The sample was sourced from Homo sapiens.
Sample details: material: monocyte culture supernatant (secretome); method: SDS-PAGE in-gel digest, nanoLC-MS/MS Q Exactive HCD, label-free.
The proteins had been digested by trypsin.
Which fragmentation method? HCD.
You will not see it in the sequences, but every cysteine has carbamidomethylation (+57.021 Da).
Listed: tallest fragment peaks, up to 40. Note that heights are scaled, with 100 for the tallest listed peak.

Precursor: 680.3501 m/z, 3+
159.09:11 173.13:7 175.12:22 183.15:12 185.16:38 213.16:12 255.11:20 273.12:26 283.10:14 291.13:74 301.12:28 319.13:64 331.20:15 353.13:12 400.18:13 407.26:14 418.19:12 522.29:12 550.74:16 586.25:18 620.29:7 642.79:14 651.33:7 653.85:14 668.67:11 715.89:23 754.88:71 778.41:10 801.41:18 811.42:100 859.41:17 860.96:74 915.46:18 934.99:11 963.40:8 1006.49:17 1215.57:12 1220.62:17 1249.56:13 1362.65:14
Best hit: [+42.0106]-EFVISDRKELEEDFIK, probable
PTMs: acetylation on the N-terminus
Elemental formula: C92H143N21O31
Mass error: +1.3 ppm
Intensity explained: 58%
From protein: Coactosin-like protein (COTL1, Q14019)
Residues whose order the peaks leave open: E1-F2, S5-D6, R7-E11, F14-K16
Fragment assignments: 407.26 -> y3, 522.29 -> y4, 651.33 -> y5, 653.85 -> y10++, 754.88 -> y12++, 811.42 -> y13++, 860.96 -> y14++, 319.13 -> b2, 418.19 -> b3, 301.12 -> b2-H2O, 400.18 -> b3-H2O, 291.13 -> a2, 185.16 -> internal VI-CO, 213.16 -> internal VI